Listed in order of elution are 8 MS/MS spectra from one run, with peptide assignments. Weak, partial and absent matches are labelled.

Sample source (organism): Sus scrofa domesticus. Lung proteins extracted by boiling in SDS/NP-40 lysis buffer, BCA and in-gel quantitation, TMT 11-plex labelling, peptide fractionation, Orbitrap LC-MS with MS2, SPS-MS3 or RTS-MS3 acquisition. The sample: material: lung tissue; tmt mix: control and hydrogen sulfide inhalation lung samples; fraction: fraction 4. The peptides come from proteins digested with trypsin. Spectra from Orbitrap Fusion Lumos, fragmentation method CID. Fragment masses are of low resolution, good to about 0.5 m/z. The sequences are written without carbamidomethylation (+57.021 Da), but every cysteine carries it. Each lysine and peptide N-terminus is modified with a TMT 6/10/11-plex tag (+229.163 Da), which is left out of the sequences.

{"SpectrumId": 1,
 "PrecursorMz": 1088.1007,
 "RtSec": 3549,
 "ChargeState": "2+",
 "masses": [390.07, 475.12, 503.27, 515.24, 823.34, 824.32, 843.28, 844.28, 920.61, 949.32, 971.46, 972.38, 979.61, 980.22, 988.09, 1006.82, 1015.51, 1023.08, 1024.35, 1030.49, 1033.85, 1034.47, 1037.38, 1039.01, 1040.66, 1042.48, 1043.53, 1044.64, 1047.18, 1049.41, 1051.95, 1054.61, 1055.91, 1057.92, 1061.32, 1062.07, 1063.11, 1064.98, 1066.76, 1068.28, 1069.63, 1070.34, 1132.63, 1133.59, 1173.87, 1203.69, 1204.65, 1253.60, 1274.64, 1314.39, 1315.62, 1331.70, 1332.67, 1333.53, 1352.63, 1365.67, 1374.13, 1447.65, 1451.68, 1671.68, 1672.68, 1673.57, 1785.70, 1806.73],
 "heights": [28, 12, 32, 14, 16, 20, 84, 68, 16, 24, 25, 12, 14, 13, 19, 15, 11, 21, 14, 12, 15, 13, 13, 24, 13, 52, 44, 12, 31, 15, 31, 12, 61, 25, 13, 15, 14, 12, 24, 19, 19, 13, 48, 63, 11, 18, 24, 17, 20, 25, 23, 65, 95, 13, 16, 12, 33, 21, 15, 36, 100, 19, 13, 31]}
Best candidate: CLPQDQ[Deamidated]APLVVQVQPPR
Match confidence: 55%
Could also be: CLPQ[Deamidated]DQAPLVVQVQPPR (prob. 10%)
Peaks accounted for, assuming the first:
390.07 → b1
475.12 → a2
503.27 → b2
823.34 → y7
843.28 → b5
1015.51 → a7
1132.63 → y10
1203.69 → y11
1253.60 → b9
1332.67 → y12
1333.53 → y12+i
1352.63 → b10
1447.65 → y13
1451.68 → b11
1672.68 → y15
1673.57 → y15+i
1785.70 → y16
1806.73 → b14

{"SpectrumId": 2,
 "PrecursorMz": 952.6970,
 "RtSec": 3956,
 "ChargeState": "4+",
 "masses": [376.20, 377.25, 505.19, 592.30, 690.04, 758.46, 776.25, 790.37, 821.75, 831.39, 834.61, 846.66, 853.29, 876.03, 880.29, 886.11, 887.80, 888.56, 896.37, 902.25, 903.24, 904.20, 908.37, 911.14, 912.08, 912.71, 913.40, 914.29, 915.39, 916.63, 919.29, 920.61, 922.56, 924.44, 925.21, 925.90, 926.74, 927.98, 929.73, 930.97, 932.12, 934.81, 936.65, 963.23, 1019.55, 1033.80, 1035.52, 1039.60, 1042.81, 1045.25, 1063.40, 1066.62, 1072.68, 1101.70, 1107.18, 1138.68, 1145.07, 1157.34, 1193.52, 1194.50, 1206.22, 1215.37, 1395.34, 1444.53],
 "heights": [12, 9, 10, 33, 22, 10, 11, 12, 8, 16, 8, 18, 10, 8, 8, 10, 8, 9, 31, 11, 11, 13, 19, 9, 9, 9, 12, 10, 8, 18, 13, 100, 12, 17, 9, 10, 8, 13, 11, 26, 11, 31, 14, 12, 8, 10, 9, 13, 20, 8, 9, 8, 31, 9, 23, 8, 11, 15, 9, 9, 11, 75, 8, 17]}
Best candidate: ASAGHTVSIAQDDGGADDWETDPDFVNDVSEK at M+1
Match confidence: 90%
Peaks accounted for:
376.20 → y1
505.19 → y2
592.30 → y3
690.04 → y10(2+)
834.61 → b16(2+)
853.29 → b7
920.61 → y6
922.56 → b8-H2O
1019.55 → y7
1035.52 → b9-H2O
1042.81 → b19(2+)
1107.18 → b20(2+)
1206.22 → b22-H2O(2+)
1215.37 → b22(2+)
1444.53 → b26(2+)

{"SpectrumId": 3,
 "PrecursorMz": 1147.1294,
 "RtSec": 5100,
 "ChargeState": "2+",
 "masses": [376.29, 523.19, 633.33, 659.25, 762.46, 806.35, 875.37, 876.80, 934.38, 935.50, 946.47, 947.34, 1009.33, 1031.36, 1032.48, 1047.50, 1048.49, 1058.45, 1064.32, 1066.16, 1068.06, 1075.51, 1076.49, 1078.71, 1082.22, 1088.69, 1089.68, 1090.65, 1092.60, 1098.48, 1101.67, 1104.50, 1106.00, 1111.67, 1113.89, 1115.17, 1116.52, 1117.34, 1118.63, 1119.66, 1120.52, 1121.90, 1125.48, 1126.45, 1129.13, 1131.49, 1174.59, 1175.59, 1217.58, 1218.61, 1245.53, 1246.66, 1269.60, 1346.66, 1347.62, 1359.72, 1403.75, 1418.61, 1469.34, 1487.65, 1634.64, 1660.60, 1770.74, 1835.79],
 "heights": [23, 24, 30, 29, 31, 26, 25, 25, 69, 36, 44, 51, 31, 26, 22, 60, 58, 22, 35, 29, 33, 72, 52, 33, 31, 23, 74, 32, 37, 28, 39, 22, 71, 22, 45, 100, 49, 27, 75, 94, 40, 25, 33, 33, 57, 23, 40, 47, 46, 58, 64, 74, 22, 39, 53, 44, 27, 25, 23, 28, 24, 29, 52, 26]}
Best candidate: ATEQFQLAVEALEQEK at M+1
Match confidence: 90%
Could also be: ATEQFQ[Deamidated]LAVEALEQEK (prob. 10%)
Peaks accounted for, assuming the first:
376.29 → y1
633.33 → y3
659.25 → b4
762.46 → y4
806.35 → b5
875.37 → y5
934.38 → b6
935.50 → b6+i
946.47 → y6
1047.50 → b7
1058.45 → y7-NH3
1075.51 → y7
1076.49 → y7+i
1118.63 → b8
1174.59 → y8
1217.58 → b9
1245.53 → y9
1346.66 → b10

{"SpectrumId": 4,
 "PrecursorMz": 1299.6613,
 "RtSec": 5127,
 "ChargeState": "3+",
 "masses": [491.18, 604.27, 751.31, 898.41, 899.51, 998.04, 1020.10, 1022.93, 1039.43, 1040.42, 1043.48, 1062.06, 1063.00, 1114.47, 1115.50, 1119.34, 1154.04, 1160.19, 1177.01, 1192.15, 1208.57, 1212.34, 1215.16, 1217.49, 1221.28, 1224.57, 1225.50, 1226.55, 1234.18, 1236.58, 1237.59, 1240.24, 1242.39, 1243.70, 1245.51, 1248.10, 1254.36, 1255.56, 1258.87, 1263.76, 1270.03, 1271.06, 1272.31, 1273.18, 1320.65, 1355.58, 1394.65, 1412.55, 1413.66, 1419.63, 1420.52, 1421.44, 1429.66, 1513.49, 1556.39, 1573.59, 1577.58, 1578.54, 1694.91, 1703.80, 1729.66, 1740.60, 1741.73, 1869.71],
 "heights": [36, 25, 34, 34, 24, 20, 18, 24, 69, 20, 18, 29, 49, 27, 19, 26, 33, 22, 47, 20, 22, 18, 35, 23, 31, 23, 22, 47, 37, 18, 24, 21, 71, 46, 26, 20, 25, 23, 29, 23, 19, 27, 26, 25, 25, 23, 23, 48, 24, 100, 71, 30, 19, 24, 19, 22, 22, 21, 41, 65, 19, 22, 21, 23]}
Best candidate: VGEPGQAGNPALVSAYGAGLEGGTTGIQSEFFINTTR at M+1
Match confidence: 90%
Peaks accounted for:
491.18 → y4
604.27 → y5
751.31 → y6
898.41 → y7
899.51 → y7+i
1020.10 → b20(2+)
1039.43 → b9
1040.42 → b9+i
1114.47 → y9
1115.50 → y9+i
1160.19 → y22(2+)
1192.15 → b24(2+)
1224.57 → y10-H2O
1242.39 → y10 or b25(2+)
1271.06 → b26(2+)
1320.65 → b12
1355.58 → y11
1394.65 → y12-H2O
1412.55 → y12
1413.66 → y12+i
1419.63 → b13
1420.52 → b13+i
1429.66 → y28(2+)
1573.59 → b31(2+)
1703.80 → b33(2+)

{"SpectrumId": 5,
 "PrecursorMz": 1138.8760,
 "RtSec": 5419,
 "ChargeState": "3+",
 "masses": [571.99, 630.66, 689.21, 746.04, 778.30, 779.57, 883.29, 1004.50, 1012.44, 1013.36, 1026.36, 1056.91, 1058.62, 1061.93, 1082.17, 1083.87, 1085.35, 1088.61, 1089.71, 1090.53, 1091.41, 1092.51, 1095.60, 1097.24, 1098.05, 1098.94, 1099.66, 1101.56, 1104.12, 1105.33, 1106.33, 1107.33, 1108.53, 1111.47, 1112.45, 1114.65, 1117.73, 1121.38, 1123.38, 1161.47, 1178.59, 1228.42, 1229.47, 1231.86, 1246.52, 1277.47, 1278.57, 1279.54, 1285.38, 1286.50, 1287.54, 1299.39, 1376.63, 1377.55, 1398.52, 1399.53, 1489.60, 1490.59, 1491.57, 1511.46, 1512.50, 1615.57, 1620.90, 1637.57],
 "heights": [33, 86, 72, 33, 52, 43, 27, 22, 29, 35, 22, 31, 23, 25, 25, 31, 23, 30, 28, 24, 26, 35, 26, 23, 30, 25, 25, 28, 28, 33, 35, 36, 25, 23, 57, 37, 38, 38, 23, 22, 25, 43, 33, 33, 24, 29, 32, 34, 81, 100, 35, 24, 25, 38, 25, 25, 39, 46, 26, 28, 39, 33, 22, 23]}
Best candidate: YPSSNPESSVVIFYSEIGSEEFYNFHR at M+1
Match confidence: 85%
Peaks accounted for:
746.04 → y18(3+)
778.30 → b5
883.29 → y6
1004.50 → b7
1012.44 → y7
1091.41 → b8
1123.38 → y8-H2O
1161.47 → b9-NH3
1178.59 → b9
1228.42 → y9
1229.47 → y9+i
1277.47 → b10
1285.38 → y10
1376.63 → b11
1398.52 → y11
1399.53 → y11+i
1489.60 → b12
1511.46 → y26(2+)

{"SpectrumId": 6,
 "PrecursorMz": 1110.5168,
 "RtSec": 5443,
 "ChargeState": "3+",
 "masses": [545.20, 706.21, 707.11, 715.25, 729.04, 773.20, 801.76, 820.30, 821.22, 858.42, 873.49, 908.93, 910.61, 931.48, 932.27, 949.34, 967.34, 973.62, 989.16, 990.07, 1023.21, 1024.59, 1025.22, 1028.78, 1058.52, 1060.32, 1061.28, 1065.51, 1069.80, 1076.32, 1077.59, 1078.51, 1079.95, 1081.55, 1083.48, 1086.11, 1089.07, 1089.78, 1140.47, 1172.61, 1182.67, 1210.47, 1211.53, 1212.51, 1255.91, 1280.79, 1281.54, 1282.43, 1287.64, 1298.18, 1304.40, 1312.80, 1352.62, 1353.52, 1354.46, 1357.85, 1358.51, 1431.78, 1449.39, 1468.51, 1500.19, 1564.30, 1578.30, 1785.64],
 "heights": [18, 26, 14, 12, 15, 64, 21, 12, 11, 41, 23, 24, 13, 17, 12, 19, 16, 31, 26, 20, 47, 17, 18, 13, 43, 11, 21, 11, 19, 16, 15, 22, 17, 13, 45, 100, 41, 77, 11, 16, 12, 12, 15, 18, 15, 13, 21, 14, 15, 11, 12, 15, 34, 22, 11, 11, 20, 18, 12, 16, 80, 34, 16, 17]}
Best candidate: FTLDCTHPVEDGIM[Oxidation]DAAN[Deamidated]FEQFLQER
Match confidence: 50%
Could also be: FTLDCTHPVEDGIM[Oxidation]DAANFEQFLQER at M+1 (prob. 10%); FTLDCTHPVEDGIM[Oxidation]DAANFEQ[Deamidated]FLQER (prob. 10%)
Peaks accounted for, assuming the first:
545.20 → y4
706.21 → b4
707.11 → b4+i
715.25 → b10(2+)
773.20 → b11(2+)
820.30 → y6
931.48 → b14(2+)
949.34 → y7
967.34 → b6
989.16 → b15(2+)
1024.59 → b16(2+)
1060.32 → b17(2+)
1078.51 → y8-H2O
1211.53 → y9
1255.91 → b20(2+)
1312.80 → y22(2+)
1468.51 → y12
1578.30 → b25(2+)
1785.64 → y15

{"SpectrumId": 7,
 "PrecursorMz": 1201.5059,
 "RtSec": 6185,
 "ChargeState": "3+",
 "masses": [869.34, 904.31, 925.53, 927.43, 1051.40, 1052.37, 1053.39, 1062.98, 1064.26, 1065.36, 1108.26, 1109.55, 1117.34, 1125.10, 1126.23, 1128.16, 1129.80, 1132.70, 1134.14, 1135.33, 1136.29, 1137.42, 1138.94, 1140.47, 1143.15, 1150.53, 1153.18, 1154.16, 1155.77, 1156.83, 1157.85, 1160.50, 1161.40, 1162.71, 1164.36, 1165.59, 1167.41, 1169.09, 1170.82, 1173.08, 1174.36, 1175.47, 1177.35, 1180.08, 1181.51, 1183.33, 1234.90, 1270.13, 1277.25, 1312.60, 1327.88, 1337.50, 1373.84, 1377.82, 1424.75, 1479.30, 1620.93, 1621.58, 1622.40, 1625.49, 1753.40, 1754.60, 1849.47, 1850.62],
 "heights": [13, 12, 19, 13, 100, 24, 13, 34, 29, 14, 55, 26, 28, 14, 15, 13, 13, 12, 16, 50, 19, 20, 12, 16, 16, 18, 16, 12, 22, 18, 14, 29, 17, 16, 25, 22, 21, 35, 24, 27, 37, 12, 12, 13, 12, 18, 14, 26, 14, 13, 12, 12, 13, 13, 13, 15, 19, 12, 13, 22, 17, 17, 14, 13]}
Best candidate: IN[Deamidated]ETDTFGPGDDDEIQFDDIADDDEDIDDI
Match confidence: 80%
Peaks accounted for:
904.31 → b6
925.53 → b15(2+)
1051.40 → b7
1052.37 → b7+i
1062.98 → b17(2+)
1064.26 → y9
1065.36 → y9+i
1108.26 → b8
1117.34 → y10-H2O
1135.33 → y10
1136.29 → y10+i
1169.09 → b19-H2O(2+)
1234.90 → b20(2+)
1270.13 → b21(2+)
1621.58 → b27(2+) or y29-H2O(2+)
1625.49 → y14

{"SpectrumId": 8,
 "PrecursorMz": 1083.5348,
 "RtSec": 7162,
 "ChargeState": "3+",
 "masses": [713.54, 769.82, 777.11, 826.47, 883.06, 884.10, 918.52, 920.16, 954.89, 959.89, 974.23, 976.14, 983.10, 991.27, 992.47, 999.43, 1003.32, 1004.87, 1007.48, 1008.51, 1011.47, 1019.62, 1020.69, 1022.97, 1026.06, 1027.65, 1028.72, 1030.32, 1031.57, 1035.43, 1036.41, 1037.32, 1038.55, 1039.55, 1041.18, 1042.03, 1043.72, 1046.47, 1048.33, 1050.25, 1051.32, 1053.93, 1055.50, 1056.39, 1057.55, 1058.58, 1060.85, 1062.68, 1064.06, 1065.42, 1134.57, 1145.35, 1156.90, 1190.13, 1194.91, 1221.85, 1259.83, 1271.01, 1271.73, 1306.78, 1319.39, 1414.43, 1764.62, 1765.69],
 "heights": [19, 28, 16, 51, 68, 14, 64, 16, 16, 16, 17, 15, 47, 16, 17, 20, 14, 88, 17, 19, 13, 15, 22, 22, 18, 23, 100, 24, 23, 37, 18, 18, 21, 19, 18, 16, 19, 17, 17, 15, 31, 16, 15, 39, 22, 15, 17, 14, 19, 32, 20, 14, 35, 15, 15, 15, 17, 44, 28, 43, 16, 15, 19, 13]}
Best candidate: DGDYNAAVVQYLLLAEQGYEVAQSNAAF
Match confidence: 60%
Peaks accounted for:
826.47 → b13(2+)
883.06 → b14(2+)
918.52 → b15(2+)
974.23 → b16-H2O(2+)
983.10 → b16(2+)
1007.48 → a8
1035.43 → b8
1036.41 → b8+i
1134.57 → b9
1156.90 → b19(2+)
1221.85 → b20(2+)
1271.01 → b21(2+)
1306.78 → b22(2+)
1414.43 → b24(2+)